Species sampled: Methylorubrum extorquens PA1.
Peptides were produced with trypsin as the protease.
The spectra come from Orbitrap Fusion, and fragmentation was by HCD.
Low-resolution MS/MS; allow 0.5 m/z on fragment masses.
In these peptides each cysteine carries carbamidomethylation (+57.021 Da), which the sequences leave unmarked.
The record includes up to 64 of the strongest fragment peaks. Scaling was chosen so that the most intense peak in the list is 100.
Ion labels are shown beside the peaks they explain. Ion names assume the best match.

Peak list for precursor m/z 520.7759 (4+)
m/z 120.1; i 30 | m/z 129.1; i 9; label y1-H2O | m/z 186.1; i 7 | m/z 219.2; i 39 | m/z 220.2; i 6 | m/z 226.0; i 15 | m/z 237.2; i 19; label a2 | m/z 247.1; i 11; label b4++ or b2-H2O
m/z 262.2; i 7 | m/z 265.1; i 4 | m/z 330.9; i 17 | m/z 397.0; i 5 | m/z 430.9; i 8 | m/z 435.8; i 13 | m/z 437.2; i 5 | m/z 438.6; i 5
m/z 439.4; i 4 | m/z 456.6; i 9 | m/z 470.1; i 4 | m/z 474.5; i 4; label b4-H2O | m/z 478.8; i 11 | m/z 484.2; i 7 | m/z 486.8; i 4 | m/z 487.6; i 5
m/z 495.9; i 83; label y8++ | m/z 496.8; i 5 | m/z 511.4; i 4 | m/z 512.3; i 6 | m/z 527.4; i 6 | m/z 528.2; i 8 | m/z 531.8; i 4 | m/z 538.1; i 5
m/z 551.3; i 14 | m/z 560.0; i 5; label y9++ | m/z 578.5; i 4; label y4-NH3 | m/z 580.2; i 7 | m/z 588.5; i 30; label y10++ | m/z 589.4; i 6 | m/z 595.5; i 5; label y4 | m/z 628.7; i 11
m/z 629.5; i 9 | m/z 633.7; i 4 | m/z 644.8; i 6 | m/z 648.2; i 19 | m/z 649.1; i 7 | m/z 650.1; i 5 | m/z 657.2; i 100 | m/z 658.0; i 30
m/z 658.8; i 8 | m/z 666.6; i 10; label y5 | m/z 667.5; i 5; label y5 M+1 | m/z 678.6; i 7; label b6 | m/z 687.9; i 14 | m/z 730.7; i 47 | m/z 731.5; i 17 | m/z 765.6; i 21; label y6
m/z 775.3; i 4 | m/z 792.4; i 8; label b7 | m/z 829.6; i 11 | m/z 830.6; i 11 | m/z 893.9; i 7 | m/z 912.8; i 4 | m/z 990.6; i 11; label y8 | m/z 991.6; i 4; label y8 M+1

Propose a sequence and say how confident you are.
#1 TYKVDANIGQPQVAYREK (confidence 99%)

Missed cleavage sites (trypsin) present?
The peptide has 2, after K3 and R16.